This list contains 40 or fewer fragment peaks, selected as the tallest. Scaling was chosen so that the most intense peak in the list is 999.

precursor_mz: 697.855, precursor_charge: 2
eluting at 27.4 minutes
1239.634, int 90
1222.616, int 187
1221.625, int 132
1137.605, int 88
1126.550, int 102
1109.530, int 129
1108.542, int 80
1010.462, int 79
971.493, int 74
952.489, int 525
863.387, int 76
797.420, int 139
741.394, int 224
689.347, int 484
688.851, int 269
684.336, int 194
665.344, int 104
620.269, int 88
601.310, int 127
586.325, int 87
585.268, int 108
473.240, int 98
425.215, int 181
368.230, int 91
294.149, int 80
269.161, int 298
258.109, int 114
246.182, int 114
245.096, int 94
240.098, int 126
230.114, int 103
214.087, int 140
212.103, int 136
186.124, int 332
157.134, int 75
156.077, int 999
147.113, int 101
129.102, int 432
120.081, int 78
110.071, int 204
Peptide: QEGKPNPEFVLH - high
Mods: none | Bond coverage: 6 of 11 | Observed mass: 1393.695 Da | Termini: one end was not made by the enzyme | Order taken from the database: Q1-E2, G3-K4, P5-N6, P7-F9
Marked peaks: 156.077 is y1; 952.489 is y8; 689.347 is prec-NH3 2+; 186.124 is int(GK); 269.161 is y2; 688.851 is prec-H2O 2+; 741.394 is y6; 110.071 is imm. H; 684.336 is int(PNPEFV); 1222.616 is b11-NH3; 425.215 is b4-H2O; 212.103 is int(PN); 1221.625 is b11-H2O; 1109.530 is b10-NH3; 240.098 is b2-H2O; 258.109 is b2; 585.268 is int(PNPEF); 230.114 is a2; 1126.550 is b10; 473.240 is int(PEFV); 368.230 is y3; 1239.634 is b11; 1137.605 is y10; 586.325 is int(PEFVL); 1108.542 is b10-H2O; 1010.462 is b9-NH3; 120.081 is imm. F; 863.387 is b8-NH3

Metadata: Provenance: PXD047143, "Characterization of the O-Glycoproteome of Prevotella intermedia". The sample was taken from Prevotella intermedia ATCC 25611 = DSM 20706. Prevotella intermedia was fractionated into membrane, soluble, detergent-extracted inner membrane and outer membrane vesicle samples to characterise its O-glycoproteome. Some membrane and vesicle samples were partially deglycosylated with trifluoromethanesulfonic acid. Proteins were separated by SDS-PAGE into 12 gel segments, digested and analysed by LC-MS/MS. Conditions of this sample: strain: ATCC 25611. The proteins underwent trypsin digestion. The peptides were measured on Orbitrap Fusion Lumos.